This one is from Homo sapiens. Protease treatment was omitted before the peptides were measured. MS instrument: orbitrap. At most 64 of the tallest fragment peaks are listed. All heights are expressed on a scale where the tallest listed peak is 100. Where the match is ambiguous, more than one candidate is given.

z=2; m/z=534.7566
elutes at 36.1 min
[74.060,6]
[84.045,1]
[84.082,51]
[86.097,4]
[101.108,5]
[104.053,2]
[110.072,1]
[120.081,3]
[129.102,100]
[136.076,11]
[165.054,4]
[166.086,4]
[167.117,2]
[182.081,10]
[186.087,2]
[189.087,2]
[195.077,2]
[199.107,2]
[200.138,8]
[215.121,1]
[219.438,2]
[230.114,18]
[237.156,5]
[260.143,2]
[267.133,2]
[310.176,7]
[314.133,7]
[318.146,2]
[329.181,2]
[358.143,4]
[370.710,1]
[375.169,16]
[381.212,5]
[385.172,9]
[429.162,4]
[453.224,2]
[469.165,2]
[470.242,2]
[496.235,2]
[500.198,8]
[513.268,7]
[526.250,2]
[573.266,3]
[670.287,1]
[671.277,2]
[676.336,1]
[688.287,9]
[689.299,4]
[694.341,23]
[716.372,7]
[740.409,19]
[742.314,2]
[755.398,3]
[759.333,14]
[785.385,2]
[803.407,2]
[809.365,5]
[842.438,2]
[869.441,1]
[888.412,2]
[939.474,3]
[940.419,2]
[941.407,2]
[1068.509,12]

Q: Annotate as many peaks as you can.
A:
imm T: 74.060
imm K-17: 84.082
a1: 101.108
imm M: 104.053
imm Y: 136.076
y1: 182.081
b2: 260.143
y2: 310.176
int DPT: 314.133
b3-17: 358.143
b3: 375.169
y3: 381.212
int PTDA: 385.172
int DPTD: 429.162
y4: 496.235
int PTDAK: 513.268
precursor-17^2: 526.250
b5: 573.266
b6-18: 670.287
b6-17: 671.277
y6-18: 676.336
b6: 688.287
y6: 694.341
b7-17: 742.314
b7: 759.333
y7: 809.365
y8: 940.419

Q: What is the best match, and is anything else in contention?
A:
  KMDPTDAKY (99%)